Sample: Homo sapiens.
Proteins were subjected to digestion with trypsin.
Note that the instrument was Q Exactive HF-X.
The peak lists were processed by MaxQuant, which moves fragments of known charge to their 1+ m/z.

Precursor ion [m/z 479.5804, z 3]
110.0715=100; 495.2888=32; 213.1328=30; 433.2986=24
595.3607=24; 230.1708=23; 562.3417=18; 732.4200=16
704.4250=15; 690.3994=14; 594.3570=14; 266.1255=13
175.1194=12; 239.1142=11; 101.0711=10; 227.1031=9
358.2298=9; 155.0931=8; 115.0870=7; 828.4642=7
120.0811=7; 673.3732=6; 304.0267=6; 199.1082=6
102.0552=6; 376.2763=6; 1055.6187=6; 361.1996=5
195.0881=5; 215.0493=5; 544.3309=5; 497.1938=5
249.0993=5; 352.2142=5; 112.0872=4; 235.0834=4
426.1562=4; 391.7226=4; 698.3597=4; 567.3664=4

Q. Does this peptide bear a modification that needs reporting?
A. Yes (carbamidomethylation on C2 and a TMT 6/10/11-plex tag on K10).

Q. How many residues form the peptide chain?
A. The peptide is 10 residues long.

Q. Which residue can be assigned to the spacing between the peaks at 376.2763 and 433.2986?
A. Observed difference: 57.0223. Matching residue: glycine (G). Residue mass: 57.0215.

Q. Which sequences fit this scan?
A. {"AC[Carbamidomethyl]HQLHQEGK[TMT6plex]": "confident"}

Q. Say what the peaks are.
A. [(101.0711, "imm(Q)"), (102.0552, "imm(E)"), (110.0715, "imm(H)"), (230.1708, "intact tag"), (249.0993, "b4++"), (376.2763, "y1+"), (426.1562, "internal C[Carbamidomethyl]HQ"), (433.2986, "y2+"), (497.1938, "b4+"), (544.3309, "y3-H2O+"), (562.3417, "y3+"), (673.3732, "y4-NH3+"), (690.3994, "y4+")]

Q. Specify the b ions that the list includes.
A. b4.